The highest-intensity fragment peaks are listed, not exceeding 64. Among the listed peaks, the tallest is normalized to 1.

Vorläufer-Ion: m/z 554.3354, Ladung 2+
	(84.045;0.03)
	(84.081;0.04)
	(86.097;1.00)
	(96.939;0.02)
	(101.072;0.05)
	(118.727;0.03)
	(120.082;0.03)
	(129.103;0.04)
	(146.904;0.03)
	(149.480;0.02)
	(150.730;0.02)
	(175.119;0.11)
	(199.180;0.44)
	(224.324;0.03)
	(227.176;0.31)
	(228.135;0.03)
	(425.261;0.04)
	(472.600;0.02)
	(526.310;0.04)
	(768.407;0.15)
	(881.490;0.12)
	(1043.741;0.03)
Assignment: ILLNQTHLR (prob. 99%)
Calculated mass: 1106.6560 Da
Bond coverage: 5 of 8
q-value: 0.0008
Source protein: Elongation factor 3 (SMACR_03040, A0A8S8ZNZ7)
Residues whose order the peaks leave open: N4-Q5, H7-L8
Marked peaks: immonium Q-17 at 84.045 | immonium L/I at 86.097 | immonium Q at 101.072 | y(1) at 175.119 | a(2) at 199.180 | b(2) at 227.176 | internal LN at 228.135 | y(3) at 425.261 | y(4) at 526.310 | y(6) at 768.407 | y(7) at 881.490

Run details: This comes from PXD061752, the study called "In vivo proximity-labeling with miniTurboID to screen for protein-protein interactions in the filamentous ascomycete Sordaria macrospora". Species of origin: Sordaria macrospora. The protease used was trypsin. Instrument for these spectra: Q Exactive HF. Fragment peaks have been charge-reduced to 1+ wherever their charge could be determined.